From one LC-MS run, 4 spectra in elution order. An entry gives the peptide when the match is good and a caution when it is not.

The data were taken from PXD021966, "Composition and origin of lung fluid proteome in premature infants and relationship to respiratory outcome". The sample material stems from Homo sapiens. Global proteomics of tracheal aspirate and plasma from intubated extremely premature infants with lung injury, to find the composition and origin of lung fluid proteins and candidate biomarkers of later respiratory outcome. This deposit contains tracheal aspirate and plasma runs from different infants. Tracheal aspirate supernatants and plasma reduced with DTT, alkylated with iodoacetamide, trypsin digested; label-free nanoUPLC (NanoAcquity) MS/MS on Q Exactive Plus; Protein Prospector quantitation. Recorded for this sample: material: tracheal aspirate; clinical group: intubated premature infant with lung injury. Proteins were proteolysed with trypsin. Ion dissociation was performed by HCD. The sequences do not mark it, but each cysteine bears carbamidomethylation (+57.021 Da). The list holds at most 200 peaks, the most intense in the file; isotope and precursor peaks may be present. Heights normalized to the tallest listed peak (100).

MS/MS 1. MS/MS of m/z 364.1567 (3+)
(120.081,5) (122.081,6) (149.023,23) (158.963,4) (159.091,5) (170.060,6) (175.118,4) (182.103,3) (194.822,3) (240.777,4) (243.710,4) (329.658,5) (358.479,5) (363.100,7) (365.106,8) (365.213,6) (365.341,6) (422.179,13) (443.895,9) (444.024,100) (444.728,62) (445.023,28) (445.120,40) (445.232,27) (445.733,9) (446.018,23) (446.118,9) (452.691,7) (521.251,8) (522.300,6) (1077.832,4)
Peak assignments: 175.118 [y1]; 422.179 [y3]; 521.251 [y4]; 329.658 [y5(2+)]; 452.691 [y7(2+)]; 358.479 [p-17(3+)]; 159.091 [immonium W]
Candidate: WMDHVSCR
Certainty: 90%
Close rivals: n/a

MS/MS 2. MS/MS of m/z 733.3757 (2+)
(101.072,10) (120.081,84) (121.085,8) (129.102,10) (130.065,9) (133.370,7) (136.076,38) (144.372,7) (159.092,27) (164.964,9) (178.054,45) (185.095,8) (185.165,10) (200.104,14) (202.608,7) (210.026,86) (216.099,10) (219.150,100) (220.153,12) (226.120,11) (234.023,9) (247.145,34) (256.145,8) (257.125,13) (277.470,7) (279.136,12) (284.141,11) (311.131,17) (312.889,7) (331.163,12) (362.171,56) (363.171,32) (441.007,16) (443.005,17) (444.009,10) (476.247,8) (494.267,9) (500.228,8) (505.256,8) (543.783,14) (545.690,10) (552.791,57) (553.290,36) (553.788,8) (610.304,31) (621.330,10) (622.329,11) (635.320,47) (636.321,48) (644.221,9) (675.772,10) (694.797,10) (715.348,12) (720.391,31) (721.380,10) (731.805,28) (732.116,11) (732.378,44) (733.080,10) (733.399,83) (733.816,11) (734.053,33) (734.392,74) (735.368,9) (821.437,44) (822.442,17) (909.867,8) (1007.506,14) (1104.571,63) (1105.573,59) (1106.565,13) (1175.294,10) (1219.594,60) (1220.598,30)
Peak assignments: 621.330 [y6]; 720.391 [y7]; 821.437 [y8]; 1007.506 [y9]; 1104.571 [y10]; 552.791 [y10(2+)]; 1219.594 [y11]; 610.304 [y11(2+)]; 247.145 [b2]; 362.171 [b3]; 129.102 [y1-18]; 543.783 [y10-18(2+)]; 219.150 [a2]; 256.145 [internal PW-28]; 284.141 [internal PW]; 101.072 [immonium Q]; 120.081 [immonium F]; 159.092 [immonium W]; 121.085 [immonium F+i]; 220.153 [a2+i]; 553.290 [y10(2+)+i]; 553.788 [y10(2+)+2i]; 822.442 [y8+i]; 1105.573 [y10+i]; 1220.598 [y11+i]
Candidate: FVDPWTVQTSSAK
Certainty: 99%
Close rivals: n/a

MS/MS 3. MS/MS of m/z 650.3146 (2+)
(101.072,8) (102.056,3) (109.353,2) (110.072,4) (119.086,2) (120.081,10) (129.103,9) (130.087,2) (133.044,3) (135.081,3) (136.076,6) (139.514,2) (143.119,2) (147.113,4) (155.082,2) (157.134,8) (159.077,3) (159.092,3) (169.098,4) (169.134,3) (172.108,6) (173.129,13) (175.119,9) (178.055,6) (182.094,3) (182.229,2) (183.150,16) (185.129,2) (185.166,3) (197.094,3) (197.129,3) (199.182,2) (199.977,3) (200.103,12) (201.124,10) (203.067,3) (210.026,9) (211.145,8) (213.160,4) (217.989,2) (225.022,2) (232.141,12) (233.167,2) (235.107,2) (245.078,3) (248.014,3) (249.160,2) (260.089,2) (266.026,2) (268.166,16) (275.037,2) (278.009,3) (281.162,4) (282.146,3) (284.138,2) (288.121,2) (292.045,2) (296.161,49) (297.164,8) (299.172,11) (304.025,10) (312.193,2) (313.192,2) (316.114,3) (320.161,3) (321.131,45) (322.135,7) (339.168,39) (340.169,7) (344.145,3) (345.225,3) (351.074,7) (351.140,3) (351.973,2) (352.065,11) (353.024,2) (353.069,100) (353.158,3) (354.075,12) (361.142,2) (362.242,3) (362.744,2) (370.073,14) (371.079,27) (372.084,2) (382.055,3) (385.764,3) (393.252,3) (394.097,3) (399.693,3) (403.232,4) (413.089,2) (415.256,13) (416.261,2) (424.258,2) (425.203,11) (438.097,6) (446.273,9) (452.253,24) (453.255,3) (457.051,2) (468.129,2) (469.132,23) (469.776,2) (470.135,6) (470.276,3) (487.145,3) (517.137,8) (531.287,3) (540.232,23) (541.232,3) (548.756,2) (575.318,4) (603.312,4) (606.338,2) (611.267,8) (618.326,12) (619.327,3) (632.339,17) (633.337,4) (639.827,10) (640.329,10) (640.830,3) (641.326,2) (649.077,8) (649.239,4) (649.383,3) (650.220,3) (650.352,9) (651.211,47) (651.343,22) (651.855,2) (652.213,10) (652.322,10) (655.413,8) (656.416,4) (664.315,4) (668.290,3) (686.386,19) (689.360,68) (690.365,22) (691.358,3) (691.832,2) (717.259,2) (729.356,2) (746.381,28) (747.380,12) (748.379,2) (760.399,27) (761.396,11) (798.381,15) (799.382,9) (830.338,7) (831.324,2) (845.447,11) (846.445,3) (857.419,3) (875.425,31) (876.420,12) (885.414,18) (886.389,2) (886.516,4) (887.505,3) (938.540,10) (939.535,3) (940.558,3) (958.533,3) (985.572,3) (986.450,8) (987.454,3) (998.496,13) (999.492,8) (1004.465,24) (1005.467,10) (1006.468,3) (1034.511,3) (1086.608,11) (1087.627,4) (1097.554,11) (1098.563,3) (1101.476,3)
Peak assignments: 175.119 [y1]; 232.141 [y2]; 345.225 [y3]; 446.273 [y4]; 575.318 [y5]; 632.339 [y6]; 689.360 [y7]; 760.399 [y8]; 875.425 [y9]; 1004.465 [y10]; 197.094 [b2]; 296.161 [b3]; 425.203 [b4]; 540.232 [b5]; 611.267 [b6]; 668.290 [b7]; 857.419 [y9-18]; 986.450 [y10-18]; 169.098 [a2]; 268.166 [a3]; 288.121 [internal GET]; 316.114 [internal EDA]; 344.145 [internal VED]; 102.056 [immonium E]; 297.164 [b3+i]; 541.232 [b5+i]; 633.337 [y6+i]; 690.365 [y7+i]; 761.396 [y8+i]; 876.420 [y9+i]; 987.454 [y10-18+i]; 1005.467 [y10+i]; 1006.468 [y10+2i]
Candidate: VN(-nh3)VEDAGGETLGR
Certainty: 70%
Close rivals: n/a

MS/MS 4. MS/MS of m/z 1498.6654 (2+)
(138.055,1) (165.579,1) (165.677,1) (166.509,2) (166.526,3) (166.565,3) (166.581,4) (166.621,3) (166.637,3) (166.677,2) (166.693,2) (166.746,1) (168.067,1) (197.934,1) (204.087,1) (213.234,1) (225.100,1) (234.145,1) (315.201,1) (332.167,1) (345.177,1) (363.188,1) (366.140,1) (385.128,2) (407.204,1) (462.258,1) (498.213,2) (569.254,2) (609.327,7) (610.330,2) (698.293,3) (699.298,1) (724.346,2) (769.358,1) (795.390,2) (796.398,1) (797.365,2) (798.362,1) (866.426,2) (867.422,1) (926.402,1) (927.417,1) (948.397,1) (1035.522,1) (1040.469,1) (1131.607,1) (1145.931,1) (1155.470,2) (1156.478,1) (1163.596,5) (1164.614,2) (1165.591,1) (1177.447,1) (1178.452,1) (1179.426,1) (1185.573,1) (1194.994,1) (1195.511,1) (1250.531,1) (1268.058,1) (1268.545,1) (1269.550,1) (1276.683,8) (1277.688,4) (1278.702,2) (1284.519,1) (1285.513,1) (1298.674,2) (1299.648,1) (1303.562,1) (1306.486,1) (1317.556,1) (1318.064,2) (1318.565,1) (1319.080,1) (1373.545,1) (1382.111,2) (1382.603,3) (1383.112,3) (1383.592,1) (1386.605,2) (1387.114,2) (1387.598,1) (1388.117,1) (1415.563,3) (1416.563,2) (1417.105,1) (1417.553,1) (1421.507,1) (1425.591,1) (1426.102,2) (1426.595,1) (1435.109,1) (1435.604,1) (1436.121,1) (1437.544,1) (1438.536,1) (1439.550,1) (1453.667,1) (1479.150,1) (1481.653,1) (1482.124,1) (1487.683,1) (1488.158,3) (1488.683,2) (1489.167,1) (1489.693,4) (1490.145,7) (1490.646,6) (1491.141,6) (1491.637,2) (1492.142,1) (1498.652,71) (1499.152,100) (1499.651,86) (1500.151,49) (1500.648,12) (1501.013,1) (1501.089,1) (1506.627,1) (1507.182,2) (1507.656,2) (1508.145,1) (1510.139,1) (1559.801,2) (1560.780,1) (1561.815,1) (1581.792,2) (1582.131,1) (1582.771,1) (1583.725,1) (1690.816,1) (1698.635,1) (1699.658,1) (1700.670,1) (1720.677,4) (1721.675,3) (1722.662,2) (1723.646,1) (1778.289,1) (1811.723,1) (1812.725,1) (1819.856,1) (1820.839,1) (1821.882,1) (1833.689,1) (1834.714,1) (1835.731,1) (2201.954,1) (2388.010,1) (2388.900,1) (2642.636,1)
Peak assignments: 234.145 [y2]; 363.188 [y3]; 462.258 [y4]; 609.327 [y5]; 724.346 [y6]; 795.390 [y7]; 866.426 [y8]; 1163.596 [y11]; 1276.683 [y12]; 1559.801 [y15]; 1690.816 [y16]; 1819.856 [y17]; 1386.605 [y25(2+)]; 225.100 [b2]; 385.128 [b3]; 498.213 [b4]; 569.254 [b5]; 698.293 [b6]; 797.365 [b7]; 926.402 [b8]; 1040.469 [b9]; 1177.447 [b10]; 1306.486 [b11]; 1437.544 [b12]; 1720.677 [b15]; 2201.954 [b20]; 2388.010 [b22]; 1268.058 [b23(2+)]; 1317.556 [b24(2+)]; 1382.111 [b25(2+)]; 1425.591 [b26(2+)]; 345.177 [y3-18]; 1417.105 [b26-17(2+)]; 1489.693 [p-18(2+)]; 1490.145 [p-17(2+)]; 610.330 [y5+i]; 699.298 [b6+i]; 796.398 [y7+i]; 798.362 [b7+i]; 867.422 [y8+i]; 1178.452 [b10+i]; 1277.688 [y12+i]; 1278.702 [y12+2i]; 1318.064 [b24(2+)+i]; 1318.565 [b24(2+)+2i]; 1382.603 [b25(2+)+i]; 1383.112 [b25(2+)+2i]; 1387.114 [y25(2+)+i]; 1426.102 [b26(2+)+i]; 1426.595 [b26(2+)+2i]; 1438.536 [b12+i]; 1439.550 [b12+2i]; 1490.646 [p-17(2+)+i]; 1491.141 [p-17(2+)+2i]; 1491.637 [p-17(2+)+3i]; 1721.675 [b15+i]
Candidate: SHCIAEVENDEMPADLPSLAADFVESK with a sodium ion in place of a proton (+21.982 Da); the site is not settled
Certainty: 90%
Close rivals: n/a